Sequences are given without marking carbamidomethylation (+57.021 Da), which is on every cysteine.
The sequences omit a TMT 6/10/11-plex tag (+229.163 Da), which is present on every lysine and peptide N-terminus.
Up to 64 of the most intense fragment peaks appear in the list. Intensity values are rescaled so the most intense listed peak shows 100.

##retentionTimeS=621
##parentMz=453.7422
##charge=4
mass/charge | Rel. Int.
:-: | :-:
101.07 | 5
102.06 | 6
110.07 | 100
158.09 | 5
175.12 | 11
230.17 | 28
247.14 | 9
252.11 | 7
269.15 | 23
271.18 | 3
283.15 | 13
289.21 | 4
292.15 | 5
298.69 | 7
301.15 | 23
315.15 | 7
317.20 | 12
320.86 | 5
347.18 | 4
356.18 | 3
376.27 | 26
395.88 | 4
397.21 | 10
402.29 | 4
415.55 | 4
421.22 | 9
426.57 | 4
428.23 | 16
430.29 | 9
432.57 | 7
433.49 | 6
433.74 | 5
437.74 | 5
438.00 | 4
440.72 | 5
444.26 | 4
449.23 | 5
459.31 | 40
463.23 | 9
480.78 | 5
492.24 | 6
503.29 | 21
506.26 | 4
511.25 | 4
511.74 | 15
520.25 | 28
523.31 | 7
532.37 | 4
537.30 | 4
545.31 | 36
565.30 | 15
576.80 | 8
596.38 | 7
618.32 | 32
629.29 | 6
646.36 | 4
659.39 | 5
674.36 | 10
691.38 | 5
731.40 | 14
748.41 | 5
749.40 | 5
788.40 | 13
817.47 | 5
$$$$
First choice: SLDENHNLHM[Oxidation]K (confidence 99%)
Modifications: oxidation on M10
Chemical formula: C71[13C]8H128N20[15N]2O24S
Monoisotopic mass: 1810.9402 Da
Error: -0.3 ppm
Backbone bonds with an ion: 10 of 10
Protein: Serine/threonine-protein kinase 10 (STK10, F1NBT0)
Position in protein: 902-912
Precursor neutral mass: 1810.940 Da
Order not shown by the fragments: none
Peak labels: 110.07 (imm H); 459.31 (y2-CH4SO); 545.31 (b3); 230.17 (tag ion); 520.25 (b7^2+); 376.27 (y1); 511.74 (b7-NH3^2+); 788.40 (b5); 317.20 (b1); 674.36 (b4); 430.29 (b2); 463.23 (b6^2+); 576.80 (b8^2+); 596.38 (y3-CH4SO); 523.31 (y2); 252.11 (int(NH)); 102.06 (imm E); 449.23 (parent-H2O^4+); 437.74 (parent-CH4SO^4+); 438.00 (parent-CH4SO^4+ isotope); 646.36 (a4); 289.21 (a1); 511.25 (b7-H2O^2+); 402.29 (a2)

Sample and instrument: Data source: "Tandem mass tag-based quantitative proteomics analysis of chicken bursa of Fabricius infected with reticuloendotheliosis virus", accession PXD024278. The specimen is from Gallus gallus. Experimental condition: strain: specific-pathogen-free chicken; material: bursa of Fabricius; fraction: 8. Cleavage enzyme: trypsin. The instrument in this experiment was Q Exactive Plus; ions were fragmented by HCD.